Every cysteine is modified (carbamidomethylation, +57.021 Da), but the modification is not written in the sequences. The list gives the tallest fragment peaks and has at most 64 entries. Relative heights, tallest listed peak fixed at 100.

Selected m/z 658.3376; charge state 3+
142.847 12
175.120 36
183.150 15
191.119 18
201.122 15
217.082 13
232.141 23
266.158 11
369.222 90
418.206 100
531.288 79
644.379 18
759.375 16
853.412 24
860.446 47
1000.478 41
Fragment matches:
175.120: y1+
201.122: a2+
217.082: int(ES)
232.141: y2+
418.206: y4+
531.288: y5+
644.379: y6+
853.412: b8+
860.446: y8+
1000.478: b9+
Proposed sequence: VEESHTGLFLSEILGEGR, 0.90
Share of listed intensity explained: 71%; From protein: UvrABC system protein A (uvrA, A0AAJ5VDV8); Order taken from the database: V1-L8, S11-E12, G15-E16

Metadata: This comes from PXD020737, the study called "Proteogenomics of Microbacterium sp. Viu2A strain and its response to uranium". The analysed material came from Microbacterium sp. Recorded for this sample: strain: Viu2A. Digestion enzyme: trypsin. Acquired on Q Exactive HF.